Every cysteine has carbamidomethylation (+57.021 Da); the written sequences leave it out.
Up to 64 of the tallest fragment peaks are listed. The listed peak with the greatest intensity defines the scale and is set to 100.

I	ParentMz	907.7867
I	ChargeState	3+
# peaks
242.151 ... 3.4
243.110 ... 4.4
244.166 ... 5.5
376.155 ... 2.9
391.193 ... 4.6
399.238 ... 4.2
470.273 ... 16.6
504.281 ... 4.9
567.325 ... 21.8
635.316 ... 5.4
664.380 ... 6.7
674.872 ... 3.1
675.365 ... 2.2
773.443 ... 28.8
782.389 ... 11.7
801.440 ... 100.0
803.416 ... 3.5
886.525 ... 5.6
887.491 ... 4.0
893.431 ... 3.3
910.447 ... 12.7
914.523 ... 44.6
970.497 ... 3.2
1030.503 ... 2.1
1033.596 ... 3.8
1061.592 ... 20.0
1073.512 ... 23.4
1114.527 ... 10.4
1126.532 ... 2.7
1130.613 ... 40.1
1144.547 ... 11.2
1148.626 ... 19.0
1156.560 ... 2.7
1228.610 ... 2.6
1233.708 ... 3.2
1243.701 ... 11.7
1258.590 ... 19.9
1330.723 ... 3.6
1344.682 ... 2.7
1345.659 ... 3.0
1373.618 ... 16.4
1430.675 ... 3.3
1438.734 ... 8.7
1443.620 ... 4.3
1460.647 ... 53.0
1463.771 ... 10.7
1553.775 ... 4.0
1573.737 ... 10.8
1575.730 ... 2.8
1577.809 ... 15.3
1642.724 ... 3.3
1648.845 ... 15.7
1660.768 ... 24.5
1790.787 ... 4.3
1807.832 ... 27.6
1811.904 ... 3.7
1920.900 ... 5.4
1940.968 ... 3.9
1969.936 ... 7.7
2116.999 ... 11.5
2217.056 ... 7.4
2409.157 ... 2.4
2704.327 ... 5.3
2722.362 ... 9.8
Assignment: RIEAPPHIFSISDNAYQFMLTDR, probability 99%
Mods: none
Molecular formula: C122H185N33O36S
Calculated mass: 2720.3381 Da
Error: +0.1 ppm
Precursor neutral mass: 2720.338 Da
Residues whose order the peaks leave open: R1-E3, T21-R23
Annotated peaks:
* 391.193 = y3
* 504.281 = y4
* 635.316 = y5
* 782.389 = y6
* 910.447 = y7
* 1073.512 = y8
* 1144.547 = y9
* 1258.590 = y10
* 1373.618 = y11
* 1460.647 = y12
* 1573.737 = y13
* 1660.768 = y14
* 1807.832 = y15
* 1920.900 = y16
* 399.238 = b3
* 470.273 = b4
* 567.325 = b5
* 664.380 = b6
* 801.440 = b7
* 914.523 = b8
* 1061.592 = b9
* 1148.626 = b10
* 674.872 = b12++
* 1463.771 = b13
* 1577.809 = b14
* 1648.845 = b15
* 1811.904 = b16
* 970.497 = b17++
* 1443.620 = y12-NH3
* 1130.613 = b10-H2O
* 1243.701 = b11-H2O
* 1330.723 = b12-H2O
* 773.443 = a7
* 886.525 = a8
* 1033.596 = a9

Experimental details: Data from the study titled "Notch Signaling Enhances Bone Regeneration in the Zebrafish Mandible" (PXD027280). The sample under study is from Danio rerio. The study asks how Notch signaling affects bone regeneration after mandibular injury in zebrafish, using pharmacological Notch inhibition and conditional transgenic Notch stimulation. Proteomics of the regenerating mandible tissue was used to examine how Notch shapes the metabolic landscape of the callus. Experimental condition: material: regenerating mandible tissue. Proteolytic enzyme: trypsin. Acquisition was done on Q Exactive HF. Where isotope peaks gave a fragment's charge, it was converted to its singly charged m/z.